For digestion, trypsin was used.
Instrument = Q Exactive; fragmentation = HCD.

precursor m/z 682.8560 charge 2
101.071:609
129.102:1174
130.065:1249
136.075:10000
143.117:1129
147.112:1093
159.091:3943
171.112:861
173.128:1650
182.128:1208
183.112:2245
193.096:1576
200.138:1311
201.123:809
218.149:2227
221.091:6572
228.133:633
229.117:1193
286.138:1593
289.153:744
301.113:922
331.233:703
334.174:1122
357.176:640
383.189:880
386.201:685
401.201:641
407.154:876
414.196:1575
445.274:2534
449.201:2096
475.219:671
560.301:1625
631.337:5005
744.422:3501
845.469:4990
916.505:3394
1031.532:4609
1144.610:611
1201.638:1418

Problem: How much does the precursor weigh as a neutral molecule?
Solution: By the relation M = (m/z − 1.00728) × 2, M is 1363.697 Da.

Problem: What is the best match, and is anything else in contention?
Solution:
  YGLDATIADNIAK (0.99)

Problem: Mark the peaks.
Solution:
- y1-H2O, 129.10
- immonium Y, 136.08
- GL-CO internal, 143.12
- y1, 147.11
- GL internal, 171.11
- a2, 193.10
- y2-H2O, 200.14
- y2-NH3, 201.12
- y2, 218.15
- b2, 221.09
- NI internal, 228.13
- LD internal, 229.12
- GLD internal, 286.14
- ADN internal, 301.11
- y3, 331.23
- b3, 334.17
- GLDA internal, 357.18
- LDAT internal, 401.20
- IADN internal, 414.20
- y4, 445.27
- b4, 449.20
- y5, 560.30
- y6, 631.34
- y7, 744.42
- y8, 845.47
- y9, 916.51
- y10, 1031.53
- y11, 1144.61
- y12, 1201.64

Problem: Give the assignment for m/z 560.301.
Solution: m/z 560.301 represents y5, namely the last 5 residues (DNIAK), charge 1+.